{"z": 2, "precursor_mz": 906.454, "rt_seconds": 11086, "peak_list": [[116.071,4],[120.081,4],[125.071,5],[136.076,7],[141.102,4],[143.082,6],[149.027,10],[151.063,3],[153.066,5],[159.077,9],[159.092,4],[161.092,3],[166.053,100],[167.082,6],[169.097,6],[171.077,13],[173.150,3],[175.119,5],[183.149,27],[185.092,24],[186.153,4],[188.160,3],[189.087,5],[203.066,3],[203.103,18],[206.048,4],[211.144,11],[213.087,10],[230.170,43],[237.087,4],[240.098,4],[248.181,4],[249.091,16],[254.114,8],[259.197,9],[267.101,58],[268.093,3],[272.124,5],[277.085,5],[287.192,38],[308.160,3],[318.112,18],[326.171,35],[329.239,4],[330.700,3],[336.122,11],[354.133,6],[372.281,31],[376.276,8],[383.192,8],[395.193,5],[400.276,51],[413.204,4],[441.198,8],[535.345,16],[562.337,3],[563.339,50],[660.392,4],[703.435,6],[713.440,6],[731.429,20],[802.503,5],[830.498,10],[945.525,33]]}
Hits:
  (tmt)-GIYPAVDPLDSTSTM(ox) (confidence 0.99)
Modified residues: a TMT 6/10/11-plex tag on the N-terminus and oxidation on M15 | Formula: C76[13C]4H127N16[15N]O28S | Theoretical neutral mass: 1810.8862 Da | Taxon: Emiliania huxleyi | Precursor neutral mass: 1810.893 Da | Specificity: one end was not made by the enzyme
Fragment ions: 166.053 y(1), 267.101 y(2), 354.133 y(3), 287.192 b(1), 400.276 b(2), 563.339 b(3), 660.392 b(4), 731.429 b(5), 830.498 b(6), 945.525 b(7), 203.103 y(2)-CH4SO, 249.091 y(2)-H2O, 336.122 y(3)-H2O, 259.197 a(1), 372.281 a(2), 535.345 a(3), 703.435 a(5), 802.503 a(6), 141.102 internal PA-CO, 161.092 internal ST-CO, 169.097 internal PA, 171.077 internal ST-H2O, 183.149 internal PL-CO, 185.092 internal DP-CO, 189.087 internal ST, 203.066 internal DS, 211.144 internal PL, 213.087 internal DP, 326.171 internal DPL, 383.192 internal PAVD, 413.204 internal PLDS, 441.198 internal DPLD, 136.076 immonium Y, 230.170 intact tag

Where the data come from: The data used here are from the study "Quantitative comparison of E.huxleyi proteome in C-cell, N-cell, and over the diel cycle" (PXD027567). This sample is of Emiliania huxleyi origin. Proteolysis: trypsin. Which instrument and fragmentation? Q Exactive HF and HCD.